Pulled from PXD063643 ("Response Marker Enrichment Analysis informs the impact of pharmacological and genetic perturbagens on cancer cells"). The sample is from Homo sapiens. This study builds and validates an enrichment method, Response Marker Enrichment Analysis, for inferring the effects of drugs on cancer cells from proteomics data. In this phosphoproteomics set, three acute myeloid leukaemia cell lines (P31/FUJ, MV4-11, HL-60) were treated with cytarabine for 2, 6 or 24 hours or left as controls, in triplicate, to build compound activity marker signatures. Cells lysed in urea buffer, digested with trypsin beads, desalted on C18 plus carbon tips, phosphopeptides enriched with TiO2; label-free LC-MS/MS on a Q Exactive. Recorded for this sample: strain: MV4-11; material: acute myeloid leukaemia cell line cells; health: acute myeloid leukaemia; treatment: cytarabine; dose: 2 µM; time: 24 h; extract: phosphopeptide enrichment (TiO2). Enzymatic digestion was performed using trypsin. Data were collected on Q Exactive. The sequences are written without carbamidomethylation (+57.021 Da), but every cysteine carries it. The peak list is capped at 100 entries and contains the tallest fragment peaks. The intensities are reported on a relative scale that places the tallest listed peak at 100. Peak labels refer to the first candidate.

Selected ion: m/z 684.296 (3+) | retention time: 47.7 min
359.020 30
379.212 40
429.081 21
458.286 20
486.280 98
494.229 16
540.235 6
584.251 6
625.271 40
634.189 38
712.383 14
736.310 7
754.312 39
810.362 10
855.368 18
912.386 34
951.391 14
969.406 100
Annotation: y3+ at 379.212, y4+ at 494.229, y5+ at 625.271, y6+ at 754.312, y7+ at 855.368, y8+ at 912.386, y9+ at 969.406, b4+ at 584.251, b6+ at 810.362, y6-H2O+ at 736.310, y9-H2O+ at 951.391, y10-H2O++ at 540.235, b4-H3PO4+ at 486.280, b6-H3PO4+ at 712.383
Interpretation: RFS[Phospho]IPESGQGGTEMDGFR
Confidence: confident
PTMs: phosphorylation on S3
Intensity explained: 80%
Protein match: Receptor-interacting serine/threonine-protein kinase 3 (RIPK3, Q9Y572)
Location: 314-331
Protein's organism: Homo sapiens
Stretches of unproven order: R1-I4, P5-E6, S7-Q9, G16-R18